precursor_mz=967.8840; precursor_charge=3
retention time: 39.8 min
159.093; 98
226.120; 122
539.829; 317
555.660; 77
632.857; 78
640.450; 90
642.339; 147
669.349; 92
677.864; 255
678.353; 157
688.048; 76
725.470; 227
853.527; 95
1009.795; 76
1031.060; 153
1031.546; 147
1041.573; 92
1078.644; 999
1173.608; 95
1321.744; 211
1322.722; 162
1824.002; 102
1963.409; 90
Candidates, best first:
1. IAGSDRVATAVNQALLGWPQGAPAVVLAR (probable, 90%)
Formula: C129H213N39O37
Calculated mass: 2900.5985 Da
Precursor mass error: +10.9 ppm
Protein: Lytic transglycosylase catalytic (DEACI_0519, A0A8S0XVF8)
Species: Acididesulfobacillus acetoxydans
Residues whose order the peaks leave open: I1-V11, N12-Q13, P19-Q20, G21-A22, P23-R29
Explained peaks:
725.470,y7
853.527,y9 +GA
1078.644,y11 +PQ
539.829,y11++
632.857,y12++ +W
1321.744,y13 +G
1041.573,b11
642.339,b13++ +NQ
677.864,b14++ +A
1824.002,b18
669.349,b14-NH3++
226.120,internal PQ
159.093,immonium W

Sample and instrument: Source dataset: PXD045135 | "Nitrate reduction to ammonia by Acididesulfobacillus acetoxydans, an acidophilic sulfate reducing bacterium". The material is from Acididesulfobacillus acetoxydans. Experimental condition: strain: DSM 29876; material: cells; medium: anoxic basal medium with glycerol and yeast extract; time: mid-exponential phase; treatment: nitrate as electron acceptor (20 mM nitrate). enzyme=trypsin. Data were collected with HCD fragmentation on Orbitrap Exploris 480.